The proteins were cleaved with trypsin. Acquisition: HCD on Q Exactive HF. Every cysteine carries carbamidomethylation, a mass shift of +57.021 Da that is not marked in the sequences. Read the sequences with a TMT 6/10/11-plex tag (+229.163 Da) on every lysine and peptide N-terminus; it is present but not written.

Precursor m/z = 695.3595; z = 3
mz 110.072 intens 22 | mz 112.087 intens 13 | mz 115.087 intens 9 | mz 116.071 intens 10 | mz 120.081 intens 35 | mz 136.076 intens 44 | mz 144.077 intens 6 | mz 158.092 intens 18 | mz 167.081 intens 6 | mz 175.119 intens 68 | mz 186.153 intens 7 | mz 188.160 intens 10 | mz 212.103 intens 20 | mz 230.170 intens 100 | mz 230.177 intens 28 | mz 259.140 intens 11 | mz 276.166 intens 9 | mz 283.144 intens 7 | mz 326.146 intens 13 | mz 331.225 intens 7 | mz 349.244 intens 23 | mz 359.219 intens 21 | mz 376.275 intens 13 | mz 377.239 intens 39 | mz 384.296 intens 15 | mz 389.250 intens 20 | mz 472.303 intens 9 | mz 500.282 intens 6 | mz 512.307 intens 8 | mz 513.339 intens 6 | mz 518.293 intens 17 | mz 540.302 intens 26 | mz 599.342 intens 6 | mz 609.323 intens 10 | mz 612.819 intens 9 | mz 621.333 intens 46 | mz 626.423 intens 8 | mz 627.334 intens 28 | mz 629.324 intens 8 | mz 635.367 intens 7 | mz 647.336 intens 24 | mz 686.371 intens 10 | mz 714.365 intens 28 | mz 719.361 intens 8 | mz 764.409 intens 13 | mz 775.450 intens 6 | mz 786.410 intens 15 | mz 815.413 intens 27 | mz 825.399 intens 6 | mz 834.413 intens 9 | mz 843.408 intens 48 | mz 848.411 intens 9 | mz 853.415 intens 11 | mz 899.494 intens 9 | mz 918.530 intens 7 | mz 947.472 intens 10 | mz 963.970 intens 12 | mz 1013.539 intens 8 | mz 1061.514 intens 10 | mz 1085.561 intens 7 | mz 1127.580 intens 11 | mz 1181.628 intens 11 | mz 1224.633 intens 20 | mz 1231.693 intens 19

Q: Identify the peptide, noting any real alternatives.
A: FYSSEPNNLREELTR, 99%

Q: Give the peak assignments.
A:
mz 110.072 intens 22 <?> | mz 112.087 intens 13 <Imm-R-NH3> | mz 115.087 intens 9 <?> | mz 116.071 intens 10 <?> | mz 120.081 intens 35 <Imm-F> | mz 136.076 intens 44 <Imm-Y> | mz 144.077 intens 6 <?> | mz 158.092 intens 18 <y1-NH3> | mz 167.081 intens 6 <?> | mz 175.119 intens 68 <y1> | mz 186.153 intens 7 <?> | mz 188.160 intens 10 <?> | mz 212.103 intens 20 <int. PN> | mz 230.170 intens 100 <whole tag> | mz 230.177 intens 28 <?> | mz 259.140 intens 11 <y2-NH3> | mz 276.166 intens 9 <y2> | mz 283.144 intens 7 <?> | mz 326.146 intens 13 <int. PNN> | mz 331.225 intens 7 <?> | mz 349.244 intens 23 <a1> | mz 359.219 intens 21 <?> | mz 376.275 intens 13 <?> | mz 377.239 intens 39 <b1> | mz 384.296 intens 15 <?> | mz 389.250 intens 20 <y3> | mz 472.303 intens 9 <?> | mz 500.282 intens 6 <y4-H2O> | mz 512.307 intens 8 <a2> | mz 513.339 intens 6 <?> | mz 518.293 intens 17 <y4> | mz 540.302 intens 26 <b2> | mz 599.342 intens 6 <a3> | mz 609.323 intens 10 <b3-H2O> | mz 612.819 intens 9 <y10-NH3 2+> | mz 621.333 intens 46 <y10 2+> | mz 626.423 intens 8 <?> | mz 627.334 intens 28 <b3> | mz 629.324 intens 8 <y5-H2O> | mz 635.367 intens 7 <?> | mz 647.336 intens 24 <y5> | mz 686.371 intens 10 <a4> | mz 714.365 intens 28 <b4> | mz 719.361 intens 8 <?> | mz 764.409 intens 13 <?> | mz 775.450 intens 6 <?> | mz 786.410 intens 15 <y6-NH3> | mz 815.413 intens 27 <a5> | mz 825.399 intens 6 <b5-H2O> | mz 834.413 intens 9 <?> | mz 843.408 intens 48 <b5> | mz 848.411 intens 9 <b12 2+> | mz 853.415 intens 11 <?> | mz 899.494 intens 9 <y7-NH3> | mz 918.530 intens 7 <?> | mz 947.472 intens 10 <?> | mz 963.970 intens 12 <?> | mz 1013.539 intens 8 <y8-NH3> | mz 1061.514 intens 10 <?> | mz 1085.561 intens 7 <?> | mz 1127.580 intens 11 <y9-NH3> | mz 1181.628 intens 11 <?> | mz 1224.633 intens 20 <y10-NH3> | mz 1231.693 intens 19 <?>

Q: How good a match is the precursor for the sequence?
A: The calculated m/z comes out at 695.3585, for an error of +1.4 ppm.

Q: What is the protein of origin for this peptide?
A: Band 4.1-like protein 5 (EPB41L5, Q9HCM4), residues 122 to 136.